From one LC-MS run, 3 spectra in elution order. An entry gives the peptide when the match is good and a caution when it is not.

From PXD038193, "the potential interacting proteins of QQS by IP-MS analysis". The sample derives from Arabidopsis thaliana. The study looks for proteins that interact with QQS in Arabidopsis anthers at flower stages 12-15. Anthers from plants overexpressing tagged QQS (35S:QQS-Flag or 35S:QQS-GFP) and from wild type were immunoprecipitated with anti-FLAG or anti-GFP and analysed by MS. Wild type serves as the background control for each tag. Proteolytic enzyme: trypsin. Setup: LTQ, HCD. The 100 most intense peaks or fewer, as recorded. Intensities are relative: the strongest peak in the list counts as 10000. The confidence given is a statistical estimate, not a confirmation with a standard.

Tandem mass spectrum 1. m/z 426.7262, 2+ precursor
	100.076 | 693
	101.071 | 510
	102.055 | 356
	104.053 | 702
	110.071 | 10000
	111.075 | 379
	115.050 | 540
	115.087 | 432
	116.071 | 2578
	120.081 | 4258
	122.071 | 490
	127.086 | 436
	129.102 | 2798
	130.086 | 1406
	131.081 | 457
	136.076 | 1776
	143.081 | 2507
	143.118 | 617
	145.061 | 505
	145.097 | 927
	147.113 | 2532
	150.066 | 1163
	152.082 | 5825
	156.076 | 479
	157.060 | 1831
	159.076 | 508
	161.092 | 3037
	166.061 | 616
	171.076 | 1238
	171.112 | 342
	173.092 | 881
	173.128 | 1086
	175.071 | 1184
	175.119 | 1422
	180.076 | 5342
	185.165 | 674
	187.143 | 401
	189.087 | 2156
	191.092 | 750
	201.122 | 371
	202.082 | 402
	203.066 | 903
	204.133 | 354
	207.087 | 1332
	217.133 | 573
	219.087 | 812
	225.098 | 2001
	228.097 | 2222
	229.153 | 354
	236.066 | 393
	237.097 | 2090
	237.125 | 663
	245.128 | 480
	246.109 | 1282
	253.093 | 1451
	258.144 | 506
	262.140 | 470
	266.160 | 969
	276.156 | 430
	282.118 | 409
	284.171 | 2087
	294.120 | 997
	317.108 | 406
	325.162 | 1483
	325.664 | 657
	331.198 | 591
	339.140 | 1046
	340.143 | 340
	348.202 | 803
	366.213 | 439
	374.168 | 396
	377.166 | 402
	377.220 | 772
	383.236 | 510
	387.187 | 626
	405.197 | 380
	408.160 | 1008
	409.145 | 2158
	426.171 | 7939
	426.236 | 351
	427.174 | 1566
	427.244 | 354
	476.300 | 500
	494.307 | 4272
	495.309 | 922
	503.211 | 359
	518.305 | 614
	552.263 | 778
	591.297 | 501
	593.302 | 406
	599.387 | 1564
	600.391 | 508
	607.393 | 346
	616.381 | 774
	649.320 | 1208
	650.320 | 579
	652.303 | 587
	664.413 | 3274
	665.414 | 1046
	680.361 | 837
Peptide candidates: no reliable match

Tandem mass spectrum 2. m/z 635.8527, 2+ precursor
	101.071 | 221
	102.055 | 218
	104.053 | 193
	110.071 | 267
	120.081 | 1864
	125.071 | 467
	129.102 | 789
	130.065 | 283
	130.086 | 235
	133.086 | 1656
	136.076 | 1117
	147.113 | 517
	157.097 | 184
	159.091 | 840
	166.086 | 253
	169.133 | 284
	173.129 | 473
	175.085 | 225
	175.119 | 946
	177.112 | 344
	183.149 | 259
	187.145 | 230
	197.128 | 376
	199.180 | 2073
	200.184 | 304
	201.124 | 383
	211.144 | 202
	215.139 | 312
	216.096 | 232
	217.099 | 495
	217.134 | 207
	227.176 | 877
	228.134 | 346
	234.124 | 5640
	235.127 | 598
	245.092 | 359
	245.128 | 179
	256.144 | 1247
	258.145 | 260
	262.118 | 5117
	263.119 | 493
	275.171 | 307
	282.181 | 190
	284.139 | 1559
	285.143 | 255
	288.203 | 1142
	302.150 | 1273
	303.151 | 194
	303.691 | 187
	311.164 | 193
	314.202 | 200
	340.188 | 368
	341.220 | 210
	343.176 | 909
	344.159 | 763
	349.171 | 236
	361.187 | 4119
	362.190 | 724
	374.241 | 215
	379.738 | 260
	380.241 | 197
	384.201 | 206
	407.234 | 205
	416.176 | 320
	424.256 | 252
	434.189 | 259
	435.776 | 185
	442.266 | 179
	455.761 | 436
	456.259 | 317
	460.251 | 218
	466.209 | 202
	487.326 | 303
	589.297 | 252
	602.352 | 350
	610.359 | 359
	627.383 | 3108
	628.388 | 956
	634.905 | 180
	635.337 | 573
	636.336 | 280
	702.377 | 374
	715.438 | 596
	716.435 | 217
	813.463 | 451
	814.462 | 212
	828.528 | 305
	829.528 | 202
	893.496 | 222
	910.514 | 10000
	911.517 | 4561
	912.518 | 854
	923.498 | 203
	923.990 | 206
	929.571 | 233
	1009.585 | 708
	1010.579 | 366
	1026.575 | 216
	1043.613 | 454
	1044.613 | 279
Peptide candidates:
- NFVPWPIEIR (0.85)
- something else (0.15)
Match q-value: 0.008
Marked peaks: 102.055 [Imm-E], 120.081 [Imm-F], 159.091 [Imm-W], 169.133 [internal VP-CO], 175.119 [y1], 183.149 [internal PI-CO], 197.128 [internal VP], 211.144 [internal PI], 234.124 [a2], 235.127 [a2 iso1], 245.092 [b2-NH3], 256.144 [internal PW-CO], 262.118 [b2], 263.119 [b2 iso1], 284.139 [internal PW], 285.143 [internal PW iso1], 288.203 [y2], 340.188 [internal PIE], 343.176 [b3-H2O], 344.159 [b3-NH3], 361.187 [b3], 362.190 [b3 iso1], 407.234 [y6++], 455.761 [y7++], 456.259 [y7++ iso1], 610.359 [y5-NH3], 627.383 [y5], 628.388 [y5 iso1], 813.463 [y6], 814.462 [y6 iso1], 893.496 [y7-NH3], 910.514 [y7], 911.517 [y7 iso1], 912.518 [y7 iso2], 1009.585 [y8]

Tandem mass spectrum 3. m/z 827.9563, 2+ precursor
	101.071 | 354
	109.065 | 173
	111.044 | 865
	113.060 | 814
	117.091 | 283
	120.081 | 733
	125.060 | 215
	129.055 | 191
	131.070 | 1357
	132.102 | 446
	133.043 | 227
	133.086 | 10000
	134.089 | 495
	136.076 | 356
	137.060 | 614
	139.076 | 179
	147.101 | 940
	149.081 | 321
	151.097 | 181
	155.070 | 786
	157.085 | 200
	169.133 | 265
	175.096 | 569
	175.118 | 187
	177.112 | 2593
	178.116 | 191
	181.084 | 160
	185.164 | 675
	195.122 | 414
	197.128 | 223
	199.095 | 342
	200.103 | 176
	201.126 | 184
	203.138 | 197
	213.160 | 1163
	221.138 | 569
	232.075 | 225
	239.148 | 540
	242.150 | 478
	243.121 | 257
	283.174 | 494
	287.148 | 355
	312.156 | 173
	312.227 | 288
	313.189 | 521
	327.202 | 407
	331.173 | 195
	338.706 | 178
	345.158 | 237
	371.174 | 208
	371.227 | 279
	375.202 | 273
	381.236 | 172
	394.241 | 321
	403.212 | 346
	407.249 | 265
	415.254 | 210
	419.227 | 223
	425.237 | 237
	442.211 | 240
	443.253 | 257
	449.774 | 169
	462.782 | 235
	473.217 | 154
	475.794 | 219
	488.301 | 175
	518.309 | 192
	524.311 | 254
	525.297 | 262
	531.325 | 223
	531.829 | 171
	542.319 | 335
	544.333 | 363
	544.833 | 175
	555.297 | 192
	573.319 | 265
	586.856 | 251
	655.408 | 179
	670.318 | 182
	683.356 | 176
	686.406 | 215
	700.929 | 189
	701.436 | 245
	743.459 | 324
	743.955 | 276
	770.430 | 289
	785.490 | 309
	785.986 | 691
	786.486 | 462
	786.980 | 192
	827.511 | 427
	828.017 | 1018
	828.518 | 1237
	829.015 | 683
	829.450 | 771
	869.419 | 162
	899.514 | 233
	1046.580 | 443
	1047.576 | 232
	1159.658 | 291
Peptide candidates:
- NGAGPVLFNVLGLPMR (0.55)
- something else (0.45)
Marked peaks: 120.081 [Imm-F], 175.118 [y1], 403.212 [y3], 573.319 [y5], 686.406 [y6], 899.514 [y8], 1046.580 [y9], 1047.576 [y9 iso1], 1159.658 [y10]